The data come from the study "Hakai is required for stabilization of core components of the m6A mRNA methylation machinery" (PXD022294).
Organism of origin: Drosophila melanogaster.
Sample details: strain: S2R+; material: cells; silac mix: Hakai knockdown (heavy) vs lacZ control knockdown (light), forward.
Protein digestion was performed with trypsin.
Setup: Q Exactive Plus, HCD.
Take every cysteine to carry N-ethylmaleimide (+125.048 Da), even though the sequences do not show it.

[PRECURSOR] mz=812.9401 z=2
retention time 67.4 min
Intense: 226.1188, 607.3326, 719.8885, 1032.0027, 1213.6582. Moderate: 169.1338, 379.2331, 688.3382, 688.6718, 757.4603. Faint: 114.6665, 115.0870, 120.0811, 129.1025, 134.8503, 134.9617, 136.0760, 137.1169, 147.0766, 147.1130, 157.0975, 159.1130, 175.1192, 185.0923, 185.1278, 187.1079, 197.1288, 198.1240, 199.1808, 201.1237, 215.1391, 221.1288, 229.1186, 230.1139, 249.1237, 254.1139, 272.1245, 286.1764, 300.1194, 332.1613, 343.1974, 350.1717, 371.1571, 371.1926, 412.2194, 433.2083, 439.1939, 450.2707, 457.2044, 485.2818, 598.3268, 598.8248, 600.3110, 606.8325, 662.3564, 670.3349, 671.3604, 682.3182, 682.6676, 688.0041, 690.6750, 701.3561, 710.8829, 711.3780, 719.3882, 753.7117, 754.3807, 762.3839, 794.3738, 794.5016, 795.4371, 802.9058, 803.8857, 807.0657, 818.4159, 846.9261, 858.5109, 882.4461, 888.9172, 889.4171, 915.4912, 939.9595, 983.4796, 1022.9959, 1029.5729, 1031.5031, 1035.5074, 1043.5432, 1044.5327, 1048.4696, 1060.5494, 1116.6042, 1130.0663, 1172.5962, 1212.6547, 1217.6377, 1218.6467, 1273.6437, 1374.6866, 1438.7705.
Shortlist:
  SVPQPSGNTPPIAPPR(+10.01) [secure]
Monoisotopic mass: 1623.8608 Da; Error: +3.0 ppm; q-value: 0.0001; From protein: Protein Tube (tub, P22812); Protein positions: 221-236; Taxon: Drosophila melanogaster; Neutral mass: 1623.866 Da
Fragment annotation:
mz,ion
159.11,a2
185.13,y1
187.11,b2
379.23,y3
412.22,b4
450.27,y4
457.20,int(PSGNT)
598.33,y12-H2O^2
598.82,y12-NH3^2
607.33,y12^2
662.36,y13-H2O^2
671.36,y13^2
710.88,y14-H2O^2
711.38,y14-NH3^2
719.89,y14^2
757.46,y7
858.51,y8
1029.57,y10
1116.60,y11
1213.66,y12
1438.77,y14